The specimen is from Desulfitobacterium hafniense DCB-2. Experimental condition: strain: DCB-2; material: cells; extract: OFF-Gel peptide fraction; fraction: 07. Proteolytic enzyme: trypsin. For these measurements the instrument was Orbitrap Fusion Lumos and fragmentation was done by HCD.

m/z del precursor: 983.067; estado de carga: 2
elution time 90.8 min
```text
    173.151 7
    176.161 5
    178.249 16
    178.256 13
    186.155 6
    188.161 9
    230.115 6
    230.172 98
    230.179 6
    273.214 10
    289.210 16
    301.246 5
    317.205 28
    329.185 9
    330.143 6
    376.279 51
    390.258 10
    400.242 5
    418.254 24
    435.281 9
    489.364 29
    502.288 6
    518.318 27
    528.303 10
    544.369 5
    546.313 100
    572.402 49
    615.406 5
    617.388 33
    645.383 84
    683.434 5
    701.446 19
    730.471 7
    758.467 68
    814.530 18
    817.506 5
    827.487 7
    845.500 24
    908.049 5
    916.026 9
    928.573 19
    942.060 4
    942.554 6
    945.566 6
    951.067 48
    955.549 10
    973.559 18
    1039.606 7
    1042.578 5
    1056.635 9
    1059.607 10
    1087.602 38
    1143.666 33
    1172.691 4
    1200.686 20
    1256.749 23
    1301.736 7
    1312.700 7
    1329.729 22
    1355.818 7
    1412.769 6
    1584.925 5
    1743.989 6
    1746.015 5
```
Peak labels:
230.115	int TQ
230.172	whole tag
289.210	a1
317.205	b1
329.185	int TQV
330.143	int SQN
376.279	y1
390.258	a2
400.242	b2-H2O
418.254	b2
489.364	y2
518.318	a3
528.303	b3-H2O
546.313	b3
572.402	y3-CH4SO
617.388	a4
645.383	b4
701.446	y4-CH4SO
730.471	a5
758.467	b5
814.530	y5-CH4SO
817.506	a6
827.487	b6-H2O
845.500	b6
928.573	y6-CH4SO
945.566	a7
951.067	precursor-CH4SO^2
955.549	b7-H2O
973.559	b7
1056.635	y7-CH4SO
1059.607	a8
1087.602	b8
1143.666	y8-CH4SO
1172.691	a9
1200.686	b9
1256.749	y9-CH4SO
1301.736	a10
1312.700	b10-NH3
1329.729	b10
1355.818	y10-CH4SO
1412.769	b11-CH4SO
1584.925	y12-CH4SO
First choice: (tmt)-STQVLSQNLEM(ox)LK(tmt)
Reliability: almost certain
PTMs: a TMT 6/10/11-plex tag on the N-terminus, oxidation on M11 and a TMT 6/10/11-plex tag on K13 | Formula: C79[13C]8H151N19[15N]2O27S | Cleavages seen: 12 of 12 | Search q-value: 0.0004 | Neutral mass: 1964.119 Da | Order taken from the database: none